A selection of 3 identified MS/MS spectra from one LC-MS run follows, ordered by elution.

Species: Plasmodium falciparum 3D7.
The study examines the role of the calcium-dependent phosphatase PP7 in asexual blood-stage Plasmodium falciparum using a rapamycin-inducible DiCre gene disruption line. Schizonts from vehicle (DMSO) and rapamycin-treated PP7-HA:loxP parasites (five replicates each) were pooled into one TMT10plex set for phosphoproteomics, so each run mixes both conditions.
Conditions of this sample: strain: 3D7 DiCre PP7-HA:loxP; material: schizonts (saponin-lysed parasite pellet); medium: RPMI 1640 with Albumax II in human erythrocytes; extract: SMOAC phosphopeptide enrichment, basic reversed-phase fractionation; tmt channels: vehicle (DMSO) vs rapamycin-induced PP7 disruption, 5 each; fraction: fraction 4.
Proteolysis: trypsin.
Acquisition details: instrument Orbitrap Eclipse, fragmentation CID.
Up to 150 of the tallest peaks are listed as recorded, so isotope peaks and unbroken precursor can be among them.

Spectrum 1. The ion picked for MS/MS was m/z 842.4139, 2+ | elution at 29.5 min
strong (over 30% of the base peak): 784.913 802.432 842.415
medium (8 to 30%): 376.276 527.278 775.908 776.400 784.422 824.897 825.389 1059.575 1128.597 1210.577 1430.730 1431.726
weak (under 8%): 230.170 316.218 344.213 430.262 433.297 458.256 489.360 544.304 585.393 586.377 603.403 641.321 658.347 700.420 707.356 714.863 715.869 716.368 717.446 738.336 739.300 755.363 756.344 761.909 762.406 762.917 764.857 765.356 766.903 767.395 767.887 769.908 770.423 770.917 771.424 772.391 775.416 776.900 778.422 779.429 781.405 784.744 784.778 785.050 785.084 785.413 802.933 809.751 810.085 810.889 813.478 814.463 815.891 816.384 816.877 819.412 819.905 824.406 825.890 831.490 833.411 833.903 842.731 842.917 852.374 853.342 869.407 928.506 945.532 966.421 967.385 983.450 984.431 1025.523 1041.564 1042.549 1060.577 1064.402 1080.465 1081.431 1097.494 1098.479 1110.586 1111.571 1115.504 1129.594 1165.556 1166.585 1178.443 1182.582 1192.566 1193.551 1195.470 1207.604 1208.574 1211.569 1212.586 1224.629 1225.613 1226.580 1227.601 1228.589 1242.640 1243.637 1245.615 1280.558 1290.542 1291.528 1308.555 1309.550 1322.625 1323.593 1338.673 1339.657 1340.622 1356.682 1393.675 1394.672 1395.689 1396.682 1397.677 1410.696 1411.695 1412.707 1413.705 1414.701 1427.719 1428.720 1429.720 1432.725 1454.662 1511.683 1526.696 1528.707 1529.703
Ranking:
1. (tmt)-NNS(ph)NNNNNIK(tmt) - 0.99
Explained intensity: 32%
Protein match: Zinc finger protein, putative (PF3D7_1468400, A0A144A3J8)
Taxon: Plasmodium falciparum
Fragment annotation:
230.170: whole tag
316.218: a1
344.213: b1
376.276: y1
430.262: a2
458.256: b2
489.360: y2
527.278: b3-H3PO4
585.393: y3-H2O
586.377: y3-NH3
603.403: y3
641.321: b4-H3PO4
700.420: y4-NH3
717.446: y4
739.300: b4
755.363: b5-H3PO4
814.463: y5-NH3
831.490: y5
833.411: precursor-H2O(2+)
833.903: precursor-NH3(2+)
842.415: precursor(2+)
842.917: precursor(2+) isotope
853.342: b5
869.407: b6-H3PO4
928.506: y6-NH3
945.532: y6
967.385: b6
983.450: b7-H3PO4
1042.549: y7-NH3
1059.575: y7
1060.577: y7 isotope
1064.402: b7-NH3
1081.431: b7
1097.494: b8-H3PO4
1128.597: y8-H3PO4
1129.594: y8-H3PO4 isotope
1178.443: b8-NH3
1195.470: b8
1208.574: y8-H2O
1210.577: b9-H3PO4
1226.580: y8
1242.640: y9-H3PO4
1243.637: y9-H3PO4 isotope
1280.558: a9
1290.542: b9-H2O
1291.528: b9-NH3
1308.555: b9
1309.550: b9 isotope
1323.593: y9-NH3
1340.622: y9

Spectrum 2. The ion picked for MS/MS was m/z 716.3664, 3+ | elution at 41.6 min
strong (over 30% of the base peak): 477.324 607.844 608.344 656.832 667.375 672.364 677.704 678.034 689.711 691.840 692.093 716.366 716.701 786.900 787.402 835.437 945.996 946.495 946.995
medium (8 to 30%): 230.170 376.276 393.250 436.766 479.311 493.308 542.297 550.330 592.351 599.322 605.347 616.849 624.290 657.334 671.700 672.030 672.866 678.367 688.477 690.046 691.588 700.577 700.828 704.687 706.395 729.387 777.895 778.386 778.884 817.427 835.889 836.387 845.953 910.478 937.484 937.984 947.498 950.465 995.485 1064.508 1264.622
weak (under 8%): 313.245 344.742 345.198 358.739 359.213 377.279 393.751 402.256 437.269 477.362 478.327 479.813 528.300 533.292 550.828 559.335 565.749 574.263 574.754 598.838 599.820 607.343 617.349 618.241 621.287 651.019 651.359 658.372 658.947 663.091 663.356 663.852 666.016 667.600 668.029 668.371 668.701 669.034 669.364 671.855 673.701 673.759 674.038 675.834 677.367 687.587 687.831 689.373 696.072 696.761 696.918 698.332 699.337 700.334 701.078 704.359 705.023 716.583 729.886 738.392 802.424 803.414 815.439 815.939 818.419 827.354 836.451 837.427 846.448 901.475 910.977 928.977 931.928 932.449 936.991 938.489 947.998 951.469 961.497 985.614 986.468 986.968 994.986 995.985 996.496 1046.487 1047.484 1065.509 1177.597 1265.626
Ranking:
1. (tmt)-EK(tmt)S(ph)SINDENDTK(tmt) - 0.90
2. (tmt)-EK(tmt)SS(ph)INDENDTK(tmt) - 0.10
Explained intensity: 51%
Fragment annotation for the leading candidate:
230.170: whole tag
358.739: b2(2+)
359.213: b1
376.276: y1
377.279: y1 isotope
393.250: b3-H3PO4(2+)
393.751: b3-H3PO4(2+) isotope
436.766: b4-H3PO4(2+)
437.269: b4-H3PO4(2+) isotope
477.324: y2
478.327: y2 isotope
493.308: b5-H3PO4(2+)
533.292: b5-H2O(2+)
542.297: b5(2+)
550.330: b6-H3PO4(2+)
550.828: b6-H3PO4(2+) isotope
592.351: y3
599.322: b6(2+)
599.820: b6(2+) isotope
607.844: b7-H3PO4(2+)
608.344: b7-H3PO4(2+) isotope
656.832: b7(2+)
657.334: b7(2+) isotope
672.364: b8-H3PO4(2+)
672.866: b8-H3PO4(2+) isotope
688.477: a2
689.373: y4-NH3
706.395: y4
716.366: precursor(3+)
716.701: precursor(3+) isotope
729.387: b9-H3PO4(2+)
729.886: b9-H3PO4(2+) isotope
786.900: b10-H3PO4(2+)
787.402: b10-H3PO4(2+) isotope
817.427: y5-H2O
835.437: y5
835.889: b10(2+)
836.387: b10(2+) isotope
837.427: b11-H3PO4(2+)
845.953: y11-H3PO4(2+)
846.448: y11-H3PO4(2+) isotope
932.449: y6-H2O
950.465: y6
951.469: y6 isotope
985.614: b5-H3PO4
1047.484: y7-NH3
1064.508: y7
1065.509: y7 isotope
1177.597: y8
1264.622: y9
1265.626: y9 isotope

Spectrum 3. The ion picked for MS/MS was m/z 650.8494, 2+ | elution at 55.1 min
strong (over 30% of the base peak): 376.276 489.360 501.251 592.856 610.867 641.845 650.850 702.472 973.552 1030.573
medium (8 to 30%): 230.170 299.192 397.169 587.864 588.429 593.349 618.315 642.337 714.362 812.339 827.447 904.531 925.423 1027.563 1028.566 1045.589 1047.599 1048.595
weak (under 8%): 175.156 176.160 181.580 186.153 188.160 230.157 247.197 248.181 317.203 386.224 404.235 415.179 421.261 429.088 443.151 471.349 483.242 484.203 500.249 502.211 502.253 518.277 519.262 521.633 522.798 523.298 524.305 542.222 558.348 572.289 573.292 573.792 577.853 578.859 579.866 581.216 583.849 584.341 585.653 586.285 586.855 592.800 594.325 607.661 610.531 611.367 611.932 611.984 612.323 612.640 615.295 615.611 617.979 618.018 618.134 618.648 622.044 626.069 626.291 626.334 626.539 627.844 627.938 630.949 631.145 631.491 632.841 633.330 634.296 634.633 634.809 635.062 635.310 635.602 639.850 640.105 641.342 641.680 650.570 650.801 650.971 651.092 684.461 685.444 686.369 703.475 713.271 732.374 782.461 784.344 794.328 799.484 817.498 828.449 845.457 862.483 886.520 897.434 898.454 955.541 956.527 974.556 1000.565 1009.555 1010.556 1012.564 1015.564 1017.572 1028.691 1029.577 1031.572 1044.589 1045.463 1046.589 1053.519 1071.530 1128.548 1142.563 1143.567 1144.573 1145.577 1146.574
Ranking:
1. (tmt)-S(ph)SDNVLK(tmt) - 0.95
Explained intensity: 45%
Protein match: Uncharacterized membrane protein (PF07_0086, Q8IBP1)
Taxon: Plasmodium falciparum
Fragment annotation:
230.170: whole tag
376.276: y1
386.224: b2-H3PO4
397.169: b1
471.349: y2-H2O
484.203: b2
489.360: y2
501.251: b3-H3PO4
502.253: b3-H3PO4 isotope
581.216: b3-H2O
588.429: y3
615.295: b4-H3PO4
641.845: precursor-H2O(2+)
642.337: precursor-NH3(2+)
650.850: precursor(2+)
684.461: y4-H2O
685.444: y4-NH3
702.472: y4
703.475: y4 isotope
713.271: b4
714.362: b5-H3PO4
784.344: a5
794.328: b5-H2O
799.484: y5-H2O
812.339: b5
817.498: y5
827.447: b6-H3PO4
828.449: b6-H3PO4 isotope
886.520: y6-H2O
897.434: a6
904.531: y6
925.423: b6